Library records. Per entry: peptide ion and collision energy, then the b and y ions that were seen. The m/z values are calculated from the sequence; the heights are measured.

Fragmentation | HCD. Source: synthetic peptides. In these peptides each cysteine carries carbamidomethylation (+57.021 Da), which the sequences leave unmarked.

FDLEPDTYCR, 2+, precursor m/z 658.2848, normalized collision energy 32
175.119 4 y1,
263.103 32 b2,
335.150 3 y2,
376.187 14 b3,
406.174 12 y6++,
498.213 4 y3,
505.229 3 b4,
599.261 26 y4,
714.288 7 y5,
811.340 100 y6,
940.383 11 y7,
1053.467 7 y8,
1168.494 4 y9

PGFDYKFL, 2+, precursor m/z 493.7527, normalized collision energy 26
132.102 45 y1,
155.081 60 b2,
279.170 100 y2,
302.150 19 b3,
354.671 8 b6++,
407.265 17 y3,
417.177 82 b4,
428.205 98 b7++,
570.329 39 y4,
580.240 46 b5,
685.356 21 y5,
708.335 87 b6,
832.424 33 y6,
855.404 15 b7,
889.445 90 y7

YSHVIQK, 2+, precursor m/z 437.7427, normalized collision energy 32
147.113 55 y1,
251.103 7 b2,
275.171 26 y2,
312.695 100 y5++,
356.211 51 y6++,
388.162 85 b3,
388.255 46 y3,
487.230 68 b4,
487.324 47 y4,
600.314 25 b5,
624.383 34 y5,
711.415 37 y6

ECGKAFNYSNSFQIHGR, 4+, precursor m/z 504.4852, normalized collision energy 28
175.119 8 y1,
185.103 6 y3++,
232.140 32 y2,
241.645 2 y4++,
290.081 7 b2,
305.675 6 y5++,
369.199 61 y3,
379.209 24 y6++,
403.532 6 y10+++,
422.725 44 y7++,
479.746 66 y8++,
482.283 54 y4,
523.262 100 y9++,
529.224 9 b9++,
546.234 4 b5,
556.946 1 y14+++,
575.953 25 y15+++,
604.794 31 y10++,
610.342 44 y5,
629.297 6 y16+++,
629.761 4 b11++,
661.815 10 y11++,
693.302 3 b6,
757.410 24 y6,
770.868 7 y13++,
807.345 4 b7,
844.442 16 y7,
958.485 4 y8,
1045.517 5 y9

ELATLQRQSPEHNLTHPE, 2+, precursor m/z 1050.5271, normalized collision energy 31
245.113 45 y2,
382.172 36 y3,
415.219 9 b4,
483.220 14 y4,
596.304 9 y5,
695.857 14 b12++,
710.347 9 y6,
752.879 50 b13++,
809.421 36 b14++,
847.406 5 y7,
859.945 36 b15++,
928.474 100 b16++,
929.464 9 y16++,
976.448 5 y8,
977.000 5 b17++,
986.006 14 y17++,
1027.553 23 b9,
1073.501 9 y9,
1253.648 23 b11,
1390.707 14 b12,
1504.750 5 b13,
1617.834 9 b14,
1718.882 9 b15

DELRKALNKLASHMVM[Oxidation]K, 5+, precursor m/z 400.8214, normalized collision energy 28
147.113 41 y1,
245.077 18 b2,
262.632 11 y4++,
294.148 14 y2,
311.495 18 y8+++,
331.162 21 y5++,
354.193 3 y9+++,
357.201 7 b6++,
374.678 23 y6++,
393.217 22 y3,
394.572 20 b10+++,
410.196 100 y7++,
429.902 13 y11+++,
453.581 9 y12+++,
466.738 33 y8++,
470.764 9 b8++,
492.948 38 b13+++,
524.257 24 y4,
534.812 51 b9++,
536.628 11 b14+++,
748.348 4 y6

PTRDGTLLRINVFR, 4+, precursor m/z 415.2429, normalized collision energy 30
175.119 3 y1,
235.622 3 b4++,
314.656 2 b6++,
322.187 2 y2,
344.222 4 y8+++,
402.746 2 y6++,
421.256 1 y3,
459.288 18 y7++,
487.288 6 y12+++,
515.830 15 y8++,
520.970 100 y13+++,
527.257 1 b5,
535.299 2 y4,
566.353 2 y9++,
594.864 6 y10++,
619.354 2 b11++,
628.305 2 b6,
648.383 2 y5,
652.378 4 y11++

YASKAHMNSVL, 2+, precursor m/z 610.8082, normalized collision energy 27
132.102 7 y1,
231.170 13 y2,
235.108 44 b2,
322.140 4 b3,
395.189 5 b7++,
432.245 4 y4,
452.211 27 b8++,
493.758 9 y9++,
495.727 93 b9++,
521.272 7 b5,
529.277 11 y10++,
545.261 100 b10++,
658.331 13 b6,
700.345 8 y6,
771.382 8 y7,
789.371 13 b7,
903.414 9 b8,
986.509 26 y9,
990.446 21 b9,
1089.515 7 b10

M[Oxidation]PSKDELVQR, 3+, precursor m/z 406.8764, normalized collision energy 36
175.119 38 y1,
201.627 4 y3++,
245.095 2 b2,
303.178 74 y2,
402.246 100 y3,
444.251 3 y7++,
487.767 3 y8++,
515.330 30 y4,
536.293 2 y9++,
644.373 19 y5,
704.292 2 b6,
759.400 29 y6,
887.495 6 y7,
974.527 12 y8

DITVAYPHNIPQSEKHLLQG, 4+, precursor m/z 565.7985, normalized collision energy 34
204.098 57 y2,
229.118 100 b2,
284.166 6 y5++,
317.182 13 y3,
330.166 25 b3,
347.189 7 y9+++,
348.214 2 y6++,
429.234 2 b4,
430.266 2 y4,
456.251 6 y8++,
500.271 4 b5,
500.935 5 y13+++,
520.280 3 y9++,
533.286 32 y14+++,
567.325 17 y5,
568.807 24 y10++,
587.641 4 y15+++,
611.317 10 b11++,
644.343 5 y17+++,
678.025 4 y18+++,
695.420 10 y6,
750.900 16 y13++,
783.383 5 b14++,
799.426 74 y14++,
824.462 4 y7,
880.958 9 y15++,
911.495 14 y8,
916.476 40 y16++,
1039.553 2 y9,
1136.606 30 y10,
1249.690 3 y11

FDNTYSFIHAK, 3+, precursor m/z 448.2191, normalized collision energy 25
147.113 16 y1,
178.108 1 y3++,
218.150 14 y2,
234.650 4 y4++,
263.103 40 b2,
308.184 9 y5++,
351.700 17 y6++,
355.209 40 y3,
377.146 9 b3,
433.232 14 y7++,
468.293 42 y4,
478.193 23 b4,
483.756 14 y8++,
540.777 22 y9++,
598.291 40 y10++,
615.361 40 y5,
641.257 5 b5,
702.393 100 y6,
728.289 3 b6,
865.457 36 y7,
966.504 10 y8

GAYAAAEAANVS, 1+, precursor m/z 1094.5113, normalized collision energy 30
292.129 50 b3,
363.166 44 b4,
434.203 96 b5,
505.241 62 b6,
634.283 84 b7,
705.320 100 b8,
776.357 59 b9,
890.400 20 b10,
989.469 44 b11